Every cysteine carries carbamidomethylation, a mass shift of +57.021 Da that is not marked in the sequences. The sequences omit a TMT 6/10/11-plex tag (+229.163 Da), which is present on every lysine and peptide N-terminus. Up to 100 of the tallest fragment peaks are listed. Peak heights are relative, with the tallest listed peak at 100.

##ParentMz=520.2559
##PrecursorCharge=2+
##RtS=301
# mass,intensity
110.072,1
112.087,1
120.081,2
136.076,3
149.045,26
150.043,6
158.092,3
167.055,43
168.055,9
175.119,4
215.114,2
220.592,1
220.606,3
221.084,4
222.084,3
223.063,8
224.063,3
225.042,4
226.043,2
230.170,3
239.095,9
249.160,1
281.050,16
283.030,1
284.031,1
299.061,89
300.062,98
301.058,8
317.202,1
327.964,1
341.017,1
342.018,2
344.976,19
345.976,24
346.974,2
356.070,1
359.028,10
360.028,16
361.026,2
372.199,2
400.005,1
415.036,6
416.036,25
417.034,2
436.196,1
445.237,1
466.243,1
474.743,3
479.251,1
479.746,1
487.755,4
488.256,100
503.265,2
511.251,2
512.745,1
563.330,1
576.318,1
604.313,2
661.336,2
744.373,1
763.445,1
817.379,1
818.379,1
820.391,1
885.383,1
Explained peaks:
112.087	Imm-R-17
158.092	y(1)-17
175.119	y(1)
215.114	y(2)-17
230.170	whole tag
317.202	b(1)
372.199	y(4)-64
436.196	y(4)
488.256	precursor-64(2+)
511.251	precursor-18(2+)
576.318	a(4)
604.313	b(4)
661.336	b(5)
744.373	b(6)-64
Putative peptide: STGEGM[Oxidation]GR (90%)
Modified residues: oxidation on M6
Calculated monoisotopic mass: 1038.4967 Da
Cleavages seen: 4 of 7
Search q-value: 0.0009
Protein's organism: Oceanidesulfovibrio marinus

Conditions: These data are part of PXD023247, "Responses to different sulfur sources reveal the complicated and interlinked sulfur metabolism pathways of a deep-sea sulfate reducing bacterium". The sample comes from Oceanidesulfovibrio marinus. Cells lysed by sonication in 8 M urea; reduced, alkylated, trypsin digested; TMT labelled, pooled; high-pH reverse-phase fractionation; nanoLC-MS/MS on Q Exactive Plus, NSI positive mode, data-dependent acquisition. Recorded for this sample: run type: fraction series; strain: CS1; material: cells. Proteins were subjected to digestion with trypsin. The instrument was Q Exactive Plus, and the fragmentation method was HCD.